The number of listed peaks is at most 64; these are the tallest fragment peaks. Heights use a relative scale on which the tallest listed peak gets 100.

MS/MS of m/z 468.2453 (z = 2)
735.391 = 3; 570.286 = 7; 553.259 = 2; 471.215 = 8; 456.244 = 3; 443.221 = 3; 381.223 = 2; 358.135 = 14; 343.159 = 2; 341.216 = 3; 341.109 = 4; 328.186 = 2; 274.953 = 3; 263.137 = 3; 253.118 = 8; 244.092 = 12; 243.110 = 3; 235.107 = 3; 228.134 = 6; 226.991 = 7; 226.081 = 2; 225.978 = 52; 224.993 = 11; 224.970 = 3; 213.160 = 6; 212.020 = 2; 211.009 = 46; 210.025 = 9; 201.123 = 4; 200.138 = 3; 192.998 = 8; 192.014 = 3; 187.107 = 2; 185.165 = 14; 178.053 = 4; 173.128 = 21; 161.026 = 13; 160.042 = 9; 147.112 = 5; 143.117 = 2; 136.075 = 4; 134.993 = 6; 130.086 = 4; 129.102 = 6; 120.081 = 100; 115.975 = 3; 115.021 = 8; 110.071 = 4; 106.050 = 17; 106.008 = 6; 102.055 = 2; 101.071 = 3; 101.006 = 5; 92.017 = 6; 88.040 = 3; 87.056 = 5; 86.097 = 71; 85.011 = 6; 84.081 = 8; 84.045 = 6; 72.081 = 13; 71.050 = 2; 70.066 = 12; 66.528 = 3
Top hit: LVDQNIFS - 75%
Neutral mass: 934.476 Da
Fragment assignments: 72.081 (imm V), 84.045 (imm Q-NH3), 86.097 (imm L/I), 87.056 (imm N), 88.040 (y1-H2O), 101.071 (imm Q), 106.050 (y1), 120.081 (imm F), 185.165 (a2), 200.138 (internal-NI-CO), 213.160 (b2), 228.134 (internal-NI), 235.107 (y2-H2O), 243.110 (internal-QN), 244.092 (internal-DQ), 253.118 (y2), 328.186 (b3), 343.159 (internal-VDQ), 358.135 (internal-DQN), 456.244 (b4), 553.259 (b5-NH3), 570.286 (b5)

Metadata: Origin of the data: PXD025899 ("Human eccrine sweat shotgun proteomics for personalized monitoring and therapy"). Sample origin: Homo sapiens. Sample details: material: eccrine sweat; clinical group: healthy. Proteins were cut into peptides with trypsin. For these measurements the instrument was Q Exactive Plus. The peak lists were processed by MaxQuant, which moves fragments of known charge to their 1+ m/z.